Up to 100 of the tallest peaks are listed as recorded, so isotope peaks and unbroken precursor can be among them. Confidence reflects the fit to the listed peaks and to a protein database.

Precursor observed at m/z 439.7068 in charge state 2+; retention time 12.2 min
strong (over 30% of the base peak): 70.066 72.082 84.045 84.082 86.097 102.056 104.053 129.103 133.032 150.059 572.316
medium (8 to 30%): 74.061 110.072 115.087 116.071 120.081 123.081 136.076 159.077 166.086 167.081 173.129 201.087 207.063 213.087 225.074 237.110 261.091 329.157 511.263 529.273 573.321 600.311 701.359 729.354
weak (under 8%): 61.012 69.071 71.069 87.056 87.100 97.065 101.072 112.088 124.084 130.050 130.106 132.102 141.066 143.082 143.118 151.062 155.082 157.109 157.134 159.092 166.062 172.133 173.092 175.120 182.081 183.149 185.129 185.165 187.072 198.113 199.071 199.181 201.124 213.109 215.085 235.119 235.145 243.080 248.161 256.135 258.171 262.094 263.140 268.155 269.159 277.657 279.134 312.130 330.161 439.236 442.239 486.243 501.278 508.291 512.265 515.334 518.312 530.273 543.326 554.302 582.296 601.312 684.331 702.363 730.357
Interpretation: RGDLSAEM 99%
Mods: none
Precursor mass error: +3.0 ppm
Explained intensity: 49%
Bond coverage: 5 of 7
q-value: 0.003
Protein: Putative Outer membrane protein, OmpA/MotB family (NITMOv2_0198, A0A0K2G6R5)
Location: 259-266
Neutral mass: 877.399 Da
Interpreted peaks:
84.045,imm. E-H2O
86.097,imm. L/I
87.100,imm. L/I 13C
102.056,imm. E
104.053,imm. M
112.088,imm. R-NH3
150.059,y1
151.062,y1 13C
213.109,b4-NH3++
256.135,b5-H2O++
261.091,y2-H2O
262.094,y2-H2O 13C
312.130,b3-NH3
329.157,b3
330.161,b3 13C
442.239,b4
501.278,a5
511.263,b5-H2O
512.265,b5-H2O 13C
529.273,b5
530.273,b5 13C
572.316,a6
573.321,a6 13C
582.296,b6-H2O
600.311,b6
601.312,b6 13C
701.359,a7
702.363,a7 13C
729.354,b7
730.357,b7 13C

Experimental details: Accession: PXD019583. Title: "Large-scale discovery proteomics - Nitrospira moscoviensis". Sample: Nitrospira moscoviensis. Sample conditions: strain: M-1; genome: NZ_CP011801.1; material: cells; medium: NOB mineral salts medium with nitrite; setting: membrane bioreactor, steady state; extract: membrane protein fraction (DDM solubilised). Enzymatic digestion was performed using chymotrypsin. Instrument of acquisition: Q Exactive.